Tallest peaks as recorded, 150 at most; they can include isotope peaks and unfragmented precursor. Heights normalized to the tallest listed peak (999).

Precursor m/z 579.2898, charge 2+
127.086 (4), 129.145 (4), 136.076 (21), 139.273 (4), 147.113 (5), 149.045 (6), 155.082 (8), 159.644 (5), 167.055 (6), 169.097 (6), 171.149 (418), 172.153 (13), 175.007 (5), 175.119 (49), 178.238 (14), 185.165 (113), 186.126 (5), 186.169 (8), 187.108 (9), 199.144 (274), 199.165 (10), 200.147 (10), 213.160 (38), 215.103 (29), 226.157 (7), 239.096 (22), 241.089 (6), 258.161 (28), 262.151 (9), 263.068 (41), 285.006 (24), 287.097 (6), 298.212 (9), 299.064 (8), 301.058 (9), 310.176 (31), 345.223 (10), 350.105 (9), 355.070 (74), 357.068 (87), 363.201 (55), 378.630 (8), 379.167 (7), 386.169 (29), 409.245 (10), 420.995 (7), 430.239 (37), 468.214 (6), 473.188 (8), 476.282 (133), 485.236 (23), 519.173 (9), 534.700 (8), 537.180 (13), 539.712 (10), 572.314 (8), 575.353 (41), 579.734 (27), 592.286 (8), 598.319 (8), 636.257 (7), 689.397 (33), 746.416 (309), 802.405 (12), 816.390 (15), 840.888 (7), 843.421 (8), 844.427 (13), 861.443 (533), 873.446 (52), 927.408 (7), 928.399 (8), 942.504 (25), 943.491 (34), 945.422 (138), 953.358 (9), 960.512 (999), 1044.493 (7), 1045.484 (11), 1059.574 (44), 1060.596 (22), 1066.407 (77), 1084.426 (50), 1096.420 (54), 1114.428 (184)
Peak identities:
147.113  y1+
310.176  y2+
409.245  y3+
572.314  y4+
945.422  y7+
1044.493  y8+
213.160  b2+
927.408  y7-H2O+
928.399  y7-NH3+
185.165  a2+
136.076  immonium Y
186.169  a2+ iso1
Top candidate: LVEEDYVYK (probable)
PTMs: none; Formula: C54H80N10O18; Theoretical neutral mass: 1156.5652 Da; Cleavages seen: 6 of 8; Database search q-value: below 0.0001; From protein: Methionine--tRNA ligase, mitochondrial (LOC113495148, A0A7E5VMQ1); Location: 125-133; Observed mass: 1156.565 Da

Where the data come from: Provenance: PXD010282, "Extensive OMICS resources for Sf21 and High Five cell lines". Organisms in this study: Spodoptera frugiperda and Trichoplusia ni. Sample details: strain: High Five; material: cells; extract: tryptic peptides, high pH reversed-phase prefractionated; method: MaxQuant Andromeda peak list, HCD FTMS. Proteolysis was carried out with trypsin. Charge deconvolution was applied to those fragments whose charge was readable.